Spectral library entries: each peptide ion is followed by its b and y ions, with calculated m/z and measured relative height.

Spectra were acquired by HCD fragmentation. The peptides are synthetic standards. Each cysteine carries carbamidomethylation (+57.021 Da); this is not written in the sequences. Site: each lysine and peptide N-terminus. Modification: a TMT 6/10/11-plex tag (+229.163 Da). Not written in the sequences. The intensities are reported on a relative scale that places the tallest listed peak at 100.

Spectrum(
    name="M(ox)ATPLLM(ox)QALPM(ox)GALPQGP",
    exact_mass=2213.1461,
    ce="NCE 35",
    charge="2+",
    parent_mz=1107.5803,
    mass=[116.071,173.092,301.151,377.206,398.203,448.243,511.287,549.290,759.427,872.511,883.434,1147.605,1218.642,1331.726],
    height=[6,7,14,5,100,7,11,28,20,22,9,7,16,21],
    label=["y1","y2","y3","b1","y4","b2","y5","b3","b5","b6","y9","b8","b9","b10"]
)

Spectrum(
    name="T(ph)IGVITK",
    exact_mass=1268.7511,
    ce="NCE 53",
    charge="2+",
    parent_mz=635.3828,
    mass=[376.276,411.184,477.323,581.290,590.407,689.476,746.497,859.581],
    height=[100,13,81,3,35,5,13,2],
    label=["y1","b1","y2","b3","y3","y4","y5","y6"]
)

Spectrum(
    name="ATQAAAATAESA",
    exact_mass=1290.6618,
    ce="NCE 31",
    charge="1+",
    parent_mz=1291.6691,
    mass=[301.207,402.255,530.314,549.251,601.351,672.388,743.425,814.462,890.421,915.510,986.547,1115.589,1202.621],
    height=[18,19,45,1,69,91,100,86,1,53,23,38,15],
    label=["b1","b2","b3","y6","b4","b5","b6","b7","y10","b8","b9","b10","b11"]
)

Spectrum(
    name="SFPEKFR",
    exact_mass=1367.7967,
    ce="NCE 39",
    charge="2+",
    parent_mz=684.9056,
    mass=[175.119,317.202,322.187,453.274,464.271,524.316,526.808,561.323,597.850,679.445,690.366,808.488,905.541,1047.624,1052.609],
    height=[62,100,13,17,59,14,10,4,18,39,27,3,54,4,21],
    label=["y1","b1","y2","y5 2+","b2","b5 2+","y6 2+","b3","b6 2+","y3","b4","y4","y5","b5","y6"]
)

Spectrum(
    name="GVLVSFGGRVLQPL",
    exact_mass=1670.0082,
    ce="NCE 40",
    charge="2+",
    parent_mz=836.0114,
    mass=[132.102,229.155,287.192,386.260,499.344,551.832,598.413,601.366,657.908,685.445,721.938,725.467,832.513,839.510,889.534,946.556,986.578,1073.610,1172.679,1285.763,1384.831,1442.868],
    height=[10,61,87,100,91,31,56,6,11,43,19,4,18,12,11,13,13,33,27,28,5,8],
    label=["y1","y2","b1","b2","b3","b9 2+","b4","b10 2+","b11 2+","b5","b12 2+","y6","b6","y8","b7","b8","y9","y10","y11","y12","y13","b12"]
)